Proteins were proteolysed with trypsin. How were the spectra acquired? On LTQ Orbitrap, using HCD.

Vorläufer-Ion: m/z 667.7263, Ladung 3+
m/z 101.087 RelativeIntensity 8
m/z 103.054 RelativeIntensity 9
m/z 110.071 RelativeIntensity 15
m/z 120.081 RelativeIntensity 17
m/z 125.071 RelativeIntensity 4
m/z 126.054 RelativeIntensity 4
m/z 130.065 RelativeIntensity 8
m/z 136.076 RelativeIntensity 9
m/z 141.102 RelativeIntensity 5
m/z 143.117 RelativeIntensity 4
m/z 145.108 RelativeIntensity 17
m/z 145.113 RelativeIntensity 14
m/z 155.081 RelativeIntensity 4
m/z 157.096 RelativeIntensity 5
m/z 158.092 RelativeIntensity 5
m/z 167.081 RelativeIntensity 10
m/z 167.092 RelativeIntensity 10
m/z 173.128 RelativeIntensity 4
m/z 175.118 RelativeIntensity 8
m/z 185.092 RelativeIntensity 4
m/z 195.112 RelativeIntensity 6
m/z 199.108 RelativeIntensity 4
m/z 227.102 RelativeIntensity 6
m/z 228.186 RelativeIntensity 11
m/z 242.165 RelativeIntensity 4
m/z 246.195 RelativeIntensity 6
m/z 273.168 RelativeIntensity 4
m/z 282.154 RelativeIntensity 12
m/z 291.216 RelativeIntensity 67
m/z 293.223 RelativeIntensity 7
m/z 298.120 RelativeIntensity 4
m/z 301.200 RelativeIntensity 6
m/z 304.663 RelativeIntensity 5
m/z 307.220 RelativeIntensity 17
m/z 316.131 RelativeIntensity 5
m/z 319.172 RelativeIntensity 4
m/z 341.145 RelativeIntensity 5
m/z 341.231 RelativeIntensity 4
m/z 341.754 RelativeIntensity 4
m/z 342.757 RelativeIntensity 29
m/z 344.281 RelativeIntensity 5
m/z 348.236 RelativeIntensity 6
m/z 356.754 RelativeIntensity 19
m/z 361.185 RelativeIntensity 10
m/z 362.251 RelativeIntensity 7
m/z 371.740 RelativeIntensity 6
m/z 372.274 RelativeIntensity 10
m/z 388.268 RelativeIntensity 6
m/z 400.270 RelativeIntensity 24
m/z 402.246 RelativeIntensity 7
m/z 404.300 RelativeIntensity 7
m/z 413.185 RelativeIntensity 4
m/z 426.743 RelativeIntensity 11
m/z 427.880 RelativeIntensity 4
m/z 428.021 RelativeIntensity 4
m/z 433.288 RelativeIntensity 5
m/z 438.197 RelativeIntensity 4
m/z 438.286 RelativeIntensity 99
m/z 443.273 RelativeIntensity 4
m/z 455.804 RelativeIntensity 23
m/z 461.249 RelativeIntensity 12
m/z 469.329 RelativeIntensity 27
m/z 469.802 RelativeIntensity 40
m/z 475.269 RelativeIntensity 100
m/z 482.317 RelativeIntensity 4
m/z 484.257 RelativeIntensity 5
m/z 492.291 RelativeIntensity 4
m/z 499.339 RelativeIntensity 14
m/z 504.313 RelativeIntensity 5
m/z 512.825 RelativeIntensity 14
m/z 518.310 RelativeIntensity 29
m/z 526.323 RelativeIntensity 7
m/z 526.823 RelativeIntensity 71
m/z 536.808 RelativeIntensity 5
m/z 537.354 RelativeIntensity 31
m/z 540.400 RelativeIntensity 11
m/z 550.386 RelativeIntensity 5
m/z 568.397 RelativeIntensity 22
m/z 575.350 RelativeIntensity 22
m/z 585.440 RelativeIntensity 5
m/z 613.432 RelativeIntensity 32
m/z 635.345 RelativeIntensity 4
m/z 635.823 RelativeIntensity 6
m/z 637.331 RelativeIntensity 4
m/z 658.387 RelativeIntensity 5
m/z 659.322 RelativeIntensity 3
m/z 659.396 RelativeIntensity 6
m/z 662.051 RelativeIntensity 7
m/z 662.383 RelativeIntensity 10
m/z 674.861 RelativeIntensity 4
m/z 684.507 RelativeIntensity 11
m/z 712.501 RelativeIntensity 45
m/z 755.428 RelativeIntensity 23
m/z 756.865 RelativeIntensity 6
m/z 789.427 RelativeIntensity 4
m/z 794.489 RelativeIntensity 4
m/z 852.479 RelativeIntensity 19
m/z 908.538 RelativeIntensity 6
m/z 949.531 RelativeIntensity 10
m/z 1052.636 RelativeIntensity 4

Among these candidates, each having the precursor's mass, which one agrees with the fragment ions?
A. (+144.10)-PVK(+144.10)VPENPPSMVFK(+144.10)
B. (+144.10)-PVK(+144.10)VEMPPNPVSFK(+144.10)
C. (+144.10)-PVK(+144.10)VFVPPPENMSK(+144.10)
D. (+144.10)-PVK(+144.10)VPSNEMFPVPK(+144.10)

Option A. Matching b and y ions: 18 for A, 8 for B, 7 for C and 8 for D.

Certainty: 0.99
Identified fragments: immonium F = 120.081; PS-CO internal = 157.096; PS-H2O internal = 167.081; PS internal = 185.092; PP internal = 195.112; PE-CO internal = 199.108; PE internal = 227.102; b1 = 242.165; y1 = 291.216; b3++ = 307.220; PSM internal = 316.131; PEN internal = 341.145; b2 = 341.231; VK(+144.10)-CO internal = 344.281; b4-NH3++ = 348.236; b4++ = 356.754; VK(+144.10) internal = 372.274; PPSM internal = 413.185; y6++ = 426.743; PENP internal = 438.197; y2 = 438.286; K(+144.10)VP internal = 469.329; b6++ = 469.802; y7++ = 475.269; b7-NH3++ = 518.310; b7++ = 526.823; y3 = 537.354; VK(+144.10)VP internal = 568.397; b8++ = 575.350; a3 = 585.440; b3 = 613.432; b10-H2O++ = 658.387; PPSMVF internal = 659.322; precursor-NH3+++ = 662.051; precursor-NH3+++ isotope = 662.383; a4 = 684.507; b4 = 712.501; y5 = 755.428; y6 = 852.479; y7 = 949.531; b7 = 1052.636